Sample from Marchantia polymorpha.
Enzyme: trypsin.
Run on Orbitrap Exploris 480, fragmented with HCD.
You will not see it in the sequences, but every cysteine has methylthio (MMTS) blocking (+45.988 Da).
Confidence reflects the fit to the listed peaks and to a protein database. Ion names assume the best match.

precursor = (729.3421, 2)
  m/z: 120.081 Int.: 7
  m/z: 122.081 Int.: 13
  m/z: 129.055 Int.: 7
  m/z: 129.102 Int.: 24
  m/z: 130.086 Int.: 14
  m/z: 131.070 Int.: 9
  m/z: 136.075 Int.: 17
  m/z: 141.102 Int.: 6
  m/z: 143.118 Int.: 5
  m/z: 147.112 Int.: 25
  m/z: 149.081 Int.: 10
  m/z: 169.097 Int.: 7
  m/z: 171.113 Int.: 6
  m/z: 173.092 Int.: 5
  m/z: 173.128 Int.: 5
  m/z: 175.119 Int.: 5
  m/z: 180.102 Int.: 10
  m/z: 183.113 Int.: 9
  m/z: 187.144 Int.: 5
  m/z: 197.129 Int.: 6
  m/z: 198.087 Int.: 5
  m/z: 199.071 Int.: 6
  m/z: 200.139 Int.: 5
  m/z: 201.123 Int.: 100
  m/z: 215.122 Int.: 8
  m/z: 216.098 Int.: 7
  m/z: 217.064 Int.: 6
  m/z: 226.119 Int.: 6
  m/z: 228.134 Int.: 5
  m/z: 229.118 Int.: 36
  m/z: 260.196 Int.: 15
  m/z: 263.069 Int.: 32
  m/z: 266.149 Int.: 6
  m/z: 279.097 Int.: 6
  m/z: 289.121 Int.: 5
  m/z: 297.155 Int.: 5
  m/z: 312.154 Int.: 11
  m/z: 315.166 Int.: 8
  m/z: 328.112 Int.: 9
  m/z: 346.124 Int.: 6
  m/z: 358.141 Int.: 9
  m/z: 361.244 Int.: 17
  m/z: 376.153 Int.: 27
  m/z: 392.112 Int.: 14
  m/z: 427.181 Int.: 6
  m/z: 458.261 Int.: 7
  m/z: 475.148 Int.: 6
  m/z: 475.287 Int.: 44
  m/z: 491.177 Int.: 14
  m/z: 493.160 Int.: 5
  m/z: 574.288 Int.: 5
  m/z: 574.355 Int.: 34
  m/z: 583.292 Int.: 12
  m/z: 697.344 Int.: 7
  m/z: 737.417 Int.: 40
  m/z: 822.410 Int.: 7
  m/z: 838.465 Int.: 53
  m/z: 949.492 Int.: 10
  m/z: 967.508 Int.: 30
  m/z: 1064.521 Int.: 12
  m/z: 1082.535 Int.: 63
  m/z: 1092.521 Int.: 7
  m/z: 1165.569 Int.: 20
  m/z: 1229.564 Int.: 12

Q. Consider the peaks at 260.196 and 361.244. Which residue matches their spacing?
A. The two peaks differ by 101.048; this matches threonine (T), residue mass 101.048.

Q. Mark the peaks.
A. 201.123 [a(2)] | 1082.535 [y(9)] | 838.465 [y(7)] | 475.287 [y(4)] | 737.417 [y(6)] | 229.118 [b(2)] | 574.355 [y(5)] | 263.069 [internal M(+15.99)D] | 967.508 [y(8)] | 376.153 [b(3)] | 147.112 [y(1)] | 129.102 [y(1)-H2O] | 1165.569 [y(10)-CH4SO] | 136.075 [imm Y] | 361.244 [y(3)] | 260.196 [y(2)] | 392.112 [internal M(+15.99)DE] | 491.177 [b(4)] | 130.086 [y(1)-NH3] | 1229.564 [y(10)] | 1064.521 [y(9)-H2O] | 312.154 [b(3)-CH4SO] | 949.492 [y(8)-H2O] | 328.112 [internal DET-H2O] | 358.141 [b(3)-H2O] | 315.166 [internal VNT] | 216.098 [internal NT] | 697.344 [p-CH4SO++] | 458.261 [y(4)-NH3] | 346.124 [internal DET] | 427.181 [b(4)-CH4SO] | 493.160 [internal M(+15.99)DET] | 198.087 [internal NT-H2O] | 297.155 [internal VNT-H2O]

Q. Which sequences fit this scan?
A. DLM(+15.99)DETYVNTLK (very high, 99%)

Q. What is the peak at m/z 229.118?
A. Identity of m/z 229.118: b(2) - the first 2 residues (DL), charge 1+.

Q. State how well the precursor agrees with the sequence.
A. The theoretical m/z is 729.3451, which gives an error of -4.1 ppm.

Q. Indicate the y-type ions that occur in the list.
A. y1, y2, y3, y4, y5, y6, y7, y8, y9 and y10.

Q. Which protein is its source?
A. Uncharacterized protein (Mp_6g02820, A0AAF6BMW8), residues 761 to 772 (not unique: other genes encoding it, 1).